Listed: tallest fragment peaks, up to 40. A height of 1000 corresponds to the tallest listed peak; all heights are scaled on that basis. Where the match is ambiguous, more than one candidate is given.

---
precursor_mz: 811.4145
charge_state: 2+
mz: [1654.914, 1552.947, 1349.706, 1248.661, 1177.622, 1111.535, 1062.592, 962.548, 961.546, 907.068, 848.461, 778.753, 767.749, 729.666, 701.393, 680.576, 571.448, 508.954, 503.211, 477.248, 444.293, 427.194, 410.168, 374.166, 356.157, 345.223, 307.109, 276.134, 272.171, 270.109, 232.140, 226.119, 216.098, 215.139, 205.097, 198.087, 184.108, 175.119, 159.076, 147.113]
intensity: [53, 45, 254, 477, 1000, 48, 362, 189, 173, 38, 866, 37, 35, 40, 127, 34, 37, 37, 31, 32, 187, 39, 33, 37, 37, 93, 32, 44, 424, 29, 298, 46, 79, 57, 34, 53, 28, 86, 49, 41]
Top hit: ASNTADTLFQEVLGR
Certainty: 99%
PTMs: none
Elemental formula: C69H112N20O25
Error: +2.3 ppm
Explained intensity: 80%
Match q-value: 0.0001
Species: Mus musculus
Precursor neutral mass: 1620.814 Da
Residues whose order the peaks leave open: A1-S2, Q10-E11
Identified fragments:
159.076 → b2
175.119 → y1
198.087 → internal-NT-H2O
215.139 → internal-TL
216.098 → internal-NT
232.140 → y2
276.134 → internal-FQ
345.223 → y3
356.157 → b4-H2O
374.166 → b4
427.194 → b5-H2O
444.293 → y4
701.393 → y6
848.461 → y7
961.546 → y8
962.548 → y8 13C
1062.592 → y9
1177.622 → y10
1248.661 → y11
1349.706 → y12

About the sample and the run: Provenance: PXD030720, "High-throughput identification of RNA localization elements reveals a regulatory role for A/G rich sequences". Organism(s): Mus musculus. Conditions of this sample: material: RNA pull-down eluate from differentiated neuronal cell lysate; extract: desthiobiotinylated RNA affinity purification. Protease used: trypsin. The experiment used Q Exactive HF as its mass spectrometer. The peak lists were processed by MaxQuant, which moves fragments of known charge to their 1+ m/z.